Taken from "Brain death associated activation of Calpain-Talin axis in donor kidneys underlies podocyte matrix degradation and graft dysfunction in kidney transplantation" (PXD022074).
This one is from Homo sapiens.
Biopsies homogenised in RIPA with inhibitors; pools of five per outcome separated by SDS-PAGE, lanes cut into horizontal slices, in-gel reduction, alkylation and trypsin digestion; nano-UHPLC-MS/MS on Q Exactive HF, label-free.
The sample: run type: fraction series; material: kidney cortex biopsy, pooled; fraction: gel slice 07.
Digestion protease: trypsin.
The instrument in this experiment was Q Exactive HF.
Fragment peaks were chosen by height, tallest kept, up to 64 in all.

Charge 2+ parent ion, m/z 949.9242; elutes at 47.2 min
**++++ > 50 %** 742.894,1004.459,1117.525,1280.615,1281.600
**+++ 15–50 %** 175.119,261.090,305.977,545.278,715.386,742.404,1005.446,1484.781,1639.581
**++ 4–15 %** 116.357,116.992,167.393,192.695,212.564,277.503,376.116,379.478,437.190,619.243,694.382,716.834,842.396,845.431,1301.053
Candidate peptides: {"MEDSGVYLC[Carbamidomethyl]EGINQAGR": "firm, 99%"}
Modifications: carbamidomethylation on C9 | Formula: C77H123N23O29S2 | Calculated mass: 1897.8298 Da | Precursor error: +2.1 ppm | Backbone bonds with an ion: 8 of 16 | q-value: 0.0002 | Taxon: Homo sapiens
Interpreted peaks:
y1: 175.119
y5: 545.278
y7: 715.386
y9: 1004.459
y10: 1117.525
y11: 1280.615
b2: 261.090
b3: 376.116
b6: 619.243